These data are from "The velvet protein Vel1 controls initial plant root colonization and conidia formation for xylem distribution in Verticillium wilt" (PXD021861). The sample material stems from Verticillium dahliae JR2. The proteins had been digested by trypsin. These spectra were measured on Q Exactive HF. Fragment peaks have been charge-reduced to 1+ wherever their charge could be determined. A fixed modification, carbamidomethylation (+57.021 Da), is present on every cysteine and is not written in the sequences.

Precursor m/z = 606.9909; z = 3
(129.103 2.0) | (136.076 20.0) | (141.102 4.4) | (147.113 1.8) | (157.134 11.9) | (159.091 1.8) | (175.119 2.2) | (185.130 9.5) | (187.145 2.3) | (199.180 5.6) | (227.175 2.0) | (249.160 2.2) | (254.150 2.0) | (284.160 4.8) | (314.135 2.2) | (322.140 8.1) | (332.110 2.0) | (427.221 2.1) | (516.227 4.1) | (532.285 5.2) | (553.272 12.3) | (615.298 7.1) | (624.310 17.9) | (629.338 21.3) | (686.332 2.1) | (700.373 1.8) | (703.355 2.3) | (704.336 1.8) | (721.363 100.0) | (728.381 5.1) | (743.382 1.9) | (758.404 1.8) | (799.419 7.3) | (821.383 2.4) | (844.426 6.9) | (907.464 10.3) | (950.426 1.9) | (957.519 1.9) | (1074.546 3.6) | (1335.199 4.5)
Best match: ALVDTDIAISVPAGTYGR (very high)
Mods: none
Elemental formula: C80H131N21O27
Bond coverage: 9 of 17
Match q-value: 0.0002
Neutral mass: 1817.951 Da
Residues whose order the peaks leave open: A1-L2, V3-D6, S10-V11, G14-G17
What each peak is: y1+ +R (175.119), y5+ (553.272), y6+ +A (624.310), y7+ +P (721.363), y9+ +SV (907.464), b2+ +AL (185.130), b6+ (615.298), b7+ +I (728.381), b8+ +A (799.419), y7-H2O+ (703.355), y7-NH3+ (704.336), a2+ (157.134), int. SVP (284.160), int. GTY (322.140), int. DTD (332.110), Y immonium (136.076)